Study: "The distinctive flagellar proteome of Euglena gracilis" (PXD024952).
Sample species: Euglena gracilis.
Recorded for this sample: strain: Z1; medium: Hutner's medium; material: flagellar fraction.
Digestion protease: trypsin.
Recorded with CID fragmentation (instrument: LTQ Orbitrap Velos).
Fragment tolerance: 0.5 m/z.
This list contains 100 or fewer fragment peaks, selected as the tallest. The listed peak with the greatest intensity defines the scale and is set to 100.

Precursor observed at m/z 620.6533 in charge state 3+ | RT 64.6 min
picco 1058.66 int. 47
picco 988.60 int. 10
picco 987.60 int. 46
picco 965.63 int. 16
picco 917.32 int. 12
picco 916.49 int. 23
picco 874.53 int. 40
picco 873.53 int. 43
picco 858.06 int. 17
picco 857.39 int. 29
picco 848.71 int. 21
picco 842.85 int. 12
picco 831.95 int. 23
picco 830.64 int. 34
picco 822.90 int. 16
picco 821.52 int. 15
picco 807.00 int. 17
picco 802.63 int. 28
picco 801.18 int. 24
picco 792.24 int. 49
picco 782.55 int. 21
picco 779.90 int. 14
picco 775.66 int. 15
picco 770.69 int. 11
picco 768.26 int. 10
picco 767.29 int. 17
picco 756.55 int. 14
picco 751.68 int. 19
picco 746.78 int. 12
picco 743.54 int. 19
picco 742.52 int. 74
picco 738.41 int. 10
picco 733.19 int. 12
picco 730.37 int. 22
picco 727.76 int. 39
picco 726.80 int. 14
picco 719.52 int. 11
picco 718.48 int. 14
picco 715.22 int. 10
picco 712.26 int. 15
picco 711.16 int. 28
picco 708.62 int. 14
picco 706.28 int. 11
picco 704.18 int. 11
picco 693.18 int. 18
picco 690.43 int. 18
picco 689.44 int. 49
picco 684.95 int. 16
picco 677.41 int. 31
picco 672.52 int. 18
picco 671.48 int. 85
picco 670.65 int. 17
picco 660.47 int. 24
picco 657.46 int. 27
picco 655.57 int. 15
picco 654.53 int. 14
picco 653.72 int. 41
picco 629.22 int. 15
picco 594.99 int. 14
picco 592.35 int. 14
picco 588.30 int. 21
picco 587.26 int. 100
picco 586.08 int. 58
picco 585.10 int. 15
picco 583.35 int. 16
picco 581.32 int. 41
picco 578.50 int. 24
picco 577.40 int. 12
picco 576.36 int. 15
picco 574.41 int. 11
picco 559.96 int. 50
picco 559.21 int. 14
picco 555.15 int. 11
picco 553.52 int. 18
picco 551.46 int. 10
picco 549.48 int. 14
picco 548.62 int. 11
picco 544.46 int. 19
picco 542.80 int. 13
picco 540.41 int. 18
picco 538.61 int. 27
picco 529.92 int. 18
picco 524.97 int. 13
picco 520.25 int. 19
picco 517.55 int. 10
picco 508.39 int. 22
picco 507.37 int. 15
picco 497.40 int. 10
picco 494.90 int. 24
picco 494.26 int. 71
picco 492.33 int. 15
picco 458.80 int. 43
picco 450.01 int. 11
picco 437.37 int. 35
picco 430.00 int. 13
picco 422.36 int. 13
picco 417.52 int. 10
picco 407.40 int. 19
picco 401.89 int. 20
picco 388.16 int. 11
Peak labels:
407.40 → y3
437.37 → y7++
458.80 → b9++
494.26 → b10++
508.39 → y4
529.92 → y10++
559.96 → b11++
671.48 → y5
672.52 → y5 isotope
689.44 → b6
690.43 → b6 isotope
727.76 → b14++
742.52 → y6
743.54 → y6 isotope
801.18 → b15++
830.64 → y15++
873.53 → y7
916.49 → b9
917.32 → b9 isotope
987.60 → b10
988.60 → b10 isotope
1058.66 → y10
Top hit: TVNQM[Oxidation]VIGGAMAYTFLK
Match confidence: almost certain, 99%
Competing matches: none
Mods: oxidation on M5
Chemical formula: C83H134N20O24S2
Calculated mass: 1858.9321 Da
Mass error: +3.2 ppm
Matched intensity: 35%
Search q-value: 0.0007
Source protein: Phosphoglycerate kinase (PGKS, Q66PT2)
Observed mass: 1858.938 Da